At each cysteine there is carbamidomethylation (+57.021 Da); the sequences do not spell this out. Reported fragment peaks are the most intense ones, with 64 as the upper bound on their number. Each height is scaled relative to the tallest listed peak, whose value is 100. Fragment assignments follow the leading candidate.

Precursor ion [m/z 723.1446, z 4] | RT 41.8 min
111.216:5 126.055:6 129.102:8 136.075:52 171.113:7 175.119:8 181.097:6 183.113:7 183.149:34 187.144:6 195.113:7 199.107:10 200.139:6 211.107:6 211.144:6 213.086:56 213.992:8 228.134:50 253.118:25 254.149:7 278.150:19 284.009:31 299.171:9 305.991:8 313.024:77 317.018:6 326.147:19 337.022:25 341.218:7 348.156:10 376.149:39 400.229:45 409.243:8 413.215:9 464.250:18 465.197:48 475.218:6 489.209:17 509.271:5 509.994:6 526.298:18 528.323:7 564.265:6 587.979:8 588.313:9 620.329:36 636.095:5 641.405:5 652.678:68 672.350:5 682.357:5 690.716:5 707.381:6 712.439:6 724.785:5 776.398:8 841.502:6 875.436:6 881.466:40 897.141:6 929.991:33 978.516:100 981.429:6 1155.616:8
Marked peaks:
y1 +R 175.119
y3 +PQ 400.229
y4 +K 528.323
y5 +L 641.405
y6 +A 712.439
y10 1155.616
y12++ +HA 682.357
y14++ +TS 776.398
y16++ +PI 881.466
y16+++ 587.979
y17++ +P 929.991
y17+++ 620.329
y18++ +P 978.516
y18+++ 652.678
b2 +LN 228.134
b3 +L 341.218
b5 +NA 526.298
b2-NH3 211.107
b5-NH3 509.271
a2 200.139
internal PT-CO 171.113
internal PT-H2O 181.097
internal PI-CO 183.149
internal PP 195.113
internal PT 199.107
internal PI 211.144
internal LNA 299.171
internal TSH 326.147
internal PTPI 409.243
internal NLNA 413.215
y16+++ iso1 588.313
Putative peptide: LNLNAPTPIPPPITSHAGQEEALKPQR 99%
Formula: C128H209N37O39
Calculated monoisotopic mass: 2888.5508 Da
Matched intensity: 52%
Cleavages seen: 14 of 26
Measured neutral mass: 2888.549 Da

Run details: The sample material stems from Homo sapiens. Fragmentation method: HCD.